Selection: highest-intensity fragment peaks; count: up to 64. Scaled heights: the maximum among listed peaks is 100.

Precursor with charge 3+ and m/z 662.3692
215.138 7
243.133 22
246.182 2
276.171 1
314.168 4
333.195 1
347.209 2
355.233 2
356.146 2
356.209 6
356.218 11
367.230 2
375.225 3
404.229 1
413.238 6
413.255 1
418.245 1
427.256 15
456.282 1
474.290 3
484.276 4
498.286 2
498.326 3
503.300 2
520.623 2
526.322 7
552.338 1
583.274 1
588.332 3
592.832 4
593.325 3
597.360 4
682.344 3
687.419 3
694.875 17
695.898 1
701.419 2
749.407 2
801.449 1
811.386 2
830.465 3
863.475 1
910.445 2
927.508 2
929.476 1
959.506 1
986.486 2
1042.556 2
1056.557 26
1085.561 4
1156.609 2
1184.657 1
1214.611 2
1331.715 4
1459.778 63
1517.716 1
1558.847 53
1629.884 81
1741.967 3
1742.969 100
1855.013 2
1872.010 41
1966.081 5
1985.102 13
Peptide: IEIAVAGFKPEELNVEVK, 99%
Modified residues: none
Monoisotopic mass: 1984.0881 Da
Bond coverage: 16 of 17
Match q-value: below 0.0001
Protein: Small heat shock protein (CCNA_02341, A0A0H3CAF1)
Residues: 50-67
Taxon: Caulobacter vibrioides
Order taken from the database: V17-K18
Marked peaks: 246.182: y2+ | 375.225: y3+ | 474.290: y4+ | 588.332: y5+ | 701.419: y6+ | 830.465: y7+ | 959.506: y8+ | 1056.557: y9+ | 1184.657: y10+ | 592.832: y10++ | 1331.715: y11+ | 694.875: y12++ | 1459.778: y13+ | 1558.847: y14+ | 1629.884: y15+ | 1742.969: y16+ | 1872.010: y17+ | 243.133: b2+ | 356.218: b3+ | 427.256: b4+ | 526.322: b5+ | 597.360: b6+ | 801.449: b8+ | 456.282: y4-H2O+ | 863.475: y16-NH3++ | 927.508: y17-H2O++ | 215.138: a2+ | 498.326: a5+ | 1985.102: p+ | 276.171: internal FK | 314.168: internal EIA | 355.233: internal IAVA | 356.146: internal PEE | 404.229: internal AGFK | 413.238: internal EIAV | 583.274: internal PEELN | 682.344: internal PEELNV

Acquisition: The sample was sourced from Caulobacter vibrioides NA1000. Sample conditions: strain: NA1000; material: whole cells. The digesting enzyme was trypsin. Instrument for these spectra: timsTOF Pro.